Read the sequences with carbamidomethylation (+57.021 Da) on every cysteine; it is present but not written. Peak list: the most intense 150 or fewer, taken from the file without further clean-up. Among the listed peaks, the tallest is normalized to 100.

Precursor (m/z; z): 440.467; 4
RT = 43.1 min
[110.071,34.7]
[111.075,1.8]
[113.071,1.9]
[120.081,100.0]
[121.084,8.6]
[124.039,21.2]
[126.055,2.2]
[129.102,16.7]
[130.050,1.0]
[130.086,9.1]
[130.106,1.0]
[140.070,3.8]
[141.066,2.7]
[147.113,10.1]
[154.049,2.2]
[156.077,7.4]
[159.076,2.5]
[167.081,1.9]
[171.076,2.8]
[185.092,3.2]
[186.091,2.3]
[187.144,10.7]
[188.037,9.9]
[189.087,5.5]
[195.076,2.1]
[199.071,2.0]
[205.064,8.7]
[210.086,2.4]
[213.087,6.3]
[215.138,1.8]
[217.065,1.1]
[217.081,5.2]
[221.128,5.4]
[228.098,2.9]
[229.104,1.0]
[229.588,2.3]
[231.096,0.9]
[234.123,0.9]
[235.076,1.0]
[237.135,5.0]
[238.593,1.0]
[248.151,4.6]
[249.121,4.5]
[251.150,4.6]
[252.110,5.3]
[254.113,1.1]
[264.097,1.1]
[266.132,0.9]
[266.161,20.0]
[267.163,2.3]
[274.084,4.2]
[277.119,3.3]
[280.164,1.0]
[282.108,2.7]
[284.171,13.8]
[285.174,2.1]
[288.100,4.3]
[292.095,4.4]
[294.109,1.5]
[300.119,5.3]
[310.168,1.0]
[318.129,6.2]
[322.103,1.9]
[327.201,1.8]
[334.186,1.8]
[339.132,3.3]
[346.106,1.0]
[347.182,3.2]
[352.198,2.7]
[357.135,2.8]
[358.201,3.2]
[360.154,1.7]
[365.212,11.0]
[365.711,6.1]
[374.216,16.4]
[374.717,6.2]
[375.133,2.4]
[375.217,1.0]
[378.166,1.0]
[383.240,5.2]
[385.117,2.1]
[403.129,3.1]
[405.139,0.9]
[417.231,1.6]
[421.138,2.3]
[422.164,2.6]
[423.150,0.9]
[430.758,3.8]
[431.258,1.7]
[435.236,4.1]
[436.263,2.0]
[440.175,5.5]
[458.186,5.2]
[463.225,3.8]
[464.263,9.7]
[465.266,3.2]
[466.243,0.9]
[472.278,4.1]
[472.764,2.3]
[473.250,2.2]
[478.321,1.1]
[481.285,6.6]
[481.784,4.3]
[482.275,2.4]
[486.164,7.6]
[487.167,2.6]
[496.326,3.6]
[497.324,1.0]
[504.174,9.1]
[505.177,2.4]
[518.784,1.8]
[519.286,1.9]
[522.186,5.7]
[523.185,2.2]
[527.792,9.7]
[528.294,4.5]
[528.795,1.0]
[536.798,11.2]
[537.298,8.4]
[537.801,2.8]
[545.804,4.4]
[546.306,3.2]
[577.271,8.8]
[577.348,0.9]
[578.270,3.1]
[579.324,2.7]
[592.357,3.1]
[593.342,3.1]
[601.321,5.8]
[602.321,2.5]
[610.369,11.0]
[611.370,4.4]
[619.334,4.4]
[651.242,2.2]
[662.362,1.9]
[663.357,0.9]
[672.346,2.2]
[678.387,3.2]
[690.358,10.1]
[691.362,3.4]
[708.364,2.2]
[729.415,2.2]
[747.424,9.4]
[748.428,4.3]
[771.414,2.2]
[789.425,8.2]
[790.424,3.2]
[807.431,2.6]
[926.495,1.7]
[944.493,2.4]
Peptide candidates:
1. GM[+15.9949]SETFETLHNLVHK - 99%
Elemental formula: C76H119N21O25S; Theoretical neutral mass: 1757.8407 Da; Intensity explained: 66%; Cleavages seen: 13 of 14; Source protein: Protein canopy homolog 3 (CNPY3, Q9BT09); Residues: 125-139; Order taken from the database: G1-M2
Assigned peaks: 110.071 Imm-H | 111.075 Imm-H iso1 | 120.081 Imm-F | 121.084 Imm-F iso1 | 129.102 y1-H2O | 130.086 y1-NH3 | 130.106 y1-H2O iso1 | 141.066 b2-CH4SO | 147.113 y1 | 187.144 internal TL-CO | 189.087 internal SE-CO | 199.071 internal SE-H2O | 205.064 b2 | 213.087 internal ET-H2O | 215.138 internal TL | 217.065 internal M[+15.9949]S-H2O | 217.081 internal SE | 221.128 internal TF-CO | 228.098 b3-CH4SO | 231.096 internal ET | 235.076 internal M[+15.9949]S | 237.135 internal VH | 249.121 internal TF | 251.150 internal LH | 252.110 internal HN | 264.097 a3 | 266.161 y2-H2O | 267.163 y2-H2O iso1 | 274.084 b3-H2O | 277.119 internal FE | 284.171 y2 | 285.174 y2 iso1 | 292.095 b3 | 300.119 internal SET-H2O | 318.129 internal SET | 327.201 internal NLV | 334.186 internal TLH-H2O | 352.198 internal TLH | 360.154 internal ETF-H2O | 374.216 y6(2+) | 374.717 y6(2+) iso1 | 375.217 y6(2+) iso2 | 378.166 internal ETF | 383.240 y3 | 403.129 b4-H2O | 421.138 b4 | 430.758 y7(2+) | 431.258 y7(2+) iso1 | 458.186 b5-CH4SO | 464.263 internal HNLV | 465.266 internal HNLV iso1 | 466.243 internal TLHN | 472.278 y8-H2O(2+) | 472.764 y8-NH3(2+) | 481.285 y8(2+) | 481.784 y8(2+) iso1 | 496.326 y4 | 504.174 b5-H2O | 505.177 b5-H2O iso1 | 522.186 b5 | 523.185 b5 iso1 | 536.798 y9-H2O(2+) | 537.298 y9-H2O(2+) iso1 | 537.801 y9-H2O(2+) iso2 | 545.804 y9(2+) | 546.306 y9(2+) iso1 | 593.342 y5-NH3 | 610.369 y5 | 611.370 y5 iso1 | 619.334 y10(2+) | 651.242 b6-H2O | 747.424 y6 | 748.428 y6 iso1

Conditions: This one is from Homo sapiens. The protease used was trypsin. Fragmentation type: HCD.